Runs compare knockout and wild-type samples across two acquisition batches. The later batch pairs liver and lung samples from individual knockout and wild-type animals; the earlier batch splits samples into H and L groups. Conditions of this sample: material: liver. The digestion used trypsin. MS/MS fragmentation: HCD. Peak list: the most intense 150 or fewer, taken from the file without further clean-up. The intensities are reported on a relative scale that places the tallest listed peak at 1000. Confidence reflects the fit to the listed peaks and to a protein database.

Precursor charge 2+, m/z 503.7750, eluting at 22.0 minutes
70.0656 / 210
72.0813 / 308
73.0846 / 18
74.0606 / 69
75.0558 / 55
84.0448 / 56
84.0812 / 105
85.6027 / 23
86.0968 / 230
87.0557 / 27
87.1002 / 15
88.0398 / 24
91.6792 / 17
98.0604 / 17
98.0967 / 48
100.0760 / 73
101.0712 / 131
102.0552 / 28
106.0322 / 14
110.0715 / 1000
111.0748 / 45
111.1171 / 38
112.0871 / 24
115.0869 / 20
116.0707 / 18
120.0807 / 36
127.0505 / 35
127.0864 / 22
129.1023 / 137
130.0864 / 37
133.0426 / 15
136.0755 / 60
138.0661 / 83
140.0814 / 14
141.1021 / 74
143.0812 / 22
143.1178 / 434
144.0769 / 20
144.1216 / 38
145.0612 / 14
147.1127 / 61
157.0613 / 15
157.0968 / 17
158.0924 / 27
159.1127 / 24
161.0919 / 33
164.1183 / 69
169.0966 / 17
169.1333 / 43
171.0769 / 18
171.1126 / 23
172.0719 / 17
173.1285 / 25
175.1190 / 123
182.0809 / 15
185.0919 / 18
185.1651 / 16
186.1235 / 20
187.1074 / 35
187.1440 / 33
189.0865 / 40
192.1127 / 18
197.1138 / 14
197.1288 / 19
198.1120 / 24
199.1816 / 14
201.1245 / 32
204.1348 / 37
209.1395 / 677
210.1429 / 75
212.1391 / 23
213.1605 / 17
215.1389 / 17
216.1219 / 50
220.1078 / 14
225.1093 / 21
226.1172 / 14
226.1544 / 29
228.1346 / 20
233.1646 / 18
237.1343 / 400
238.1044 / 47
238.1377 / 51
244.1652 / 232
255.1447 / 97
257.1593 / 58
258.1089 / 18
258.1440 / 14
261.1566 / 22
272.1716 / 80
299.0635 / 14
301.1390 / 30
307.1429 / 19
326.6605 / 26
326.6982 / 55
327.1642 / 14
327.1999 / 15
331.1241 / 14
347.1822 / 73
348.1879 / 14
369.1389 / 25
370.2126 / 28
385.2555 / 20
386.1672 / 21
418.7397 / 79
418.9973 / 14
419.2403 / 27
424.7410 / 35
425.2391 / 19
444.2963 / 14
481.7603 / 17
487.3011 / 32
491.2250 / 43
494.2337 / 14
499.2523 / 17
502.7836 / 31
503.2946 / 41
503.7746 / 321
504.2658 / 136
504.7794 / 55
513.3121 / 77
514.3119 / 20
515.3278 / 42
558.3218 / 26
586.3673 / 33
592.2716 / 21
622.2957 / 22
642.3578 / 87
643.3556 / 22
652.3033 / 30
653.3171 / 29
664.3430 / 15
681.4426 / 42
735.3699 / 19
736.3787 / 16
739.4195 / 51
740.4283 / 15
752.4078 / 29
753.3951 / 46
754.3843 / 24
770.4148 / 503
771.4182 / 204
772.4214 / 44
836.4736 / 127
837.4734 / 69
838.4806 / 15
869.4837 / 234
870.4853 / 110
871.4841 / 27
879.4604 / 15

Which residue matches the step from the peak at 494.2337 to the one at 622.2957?
Gap of 128.0620 observed, consistent with residue mass 128.0586 for glutamine (Q).

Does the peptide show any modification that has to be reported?
Negative.

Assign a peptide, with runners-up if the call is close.
HVQEQLPR
Chance of being right: 0.99
Other candidates: none close

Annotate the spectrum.
mz,ion
110.0715,immonium H
209.1395,a2
770.4148,y6
237.1343,b2
503.7746,precursor^2
72.0813,immonium V
869.4837,y7
86.0968,immonium L/I
70.0656,immonium P
771.4182,y6 M+1
101.0712,immonium Q
175.1190,y1
870.4853,y7 M+1
255.1447,y2-NH3
642.3578,y5
272.1716,y2
513.3121,y4
210.1429,a2 M+1
347.1822,b3-H2O
257.1593,y4^2
84.0448,immonium E-H2O
238.1377,b2 M+1
753.3951,y6-NH3
111.0748,immonium H M+1
772.4214,y6 M+2
752.4078,y6-H2O
102.0552,immonium E
158.0924,y1-NH3
871.4841,y7 M+2
112.0871,immonium R-NH3
643.3556,y5 M+1
622.2957,b5
386.1672,internal QEQ
385.2555,y3
514.3119,y4 M+1
228.1346,internal VQ
258.1089,internal QE
73.0846,immonium V M+1
499.2523,internal QEQL
87.1002,immonium L/I M+1
348.1879,b3-H2O M+1
494.2337,b4

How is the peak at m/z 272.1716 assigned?
m/z 272.1716 is y2: the last 2 residues (PR), charge 1+.

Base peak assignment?
m/z 110.0715 represents immonium H, namely the immonium ion of histidine.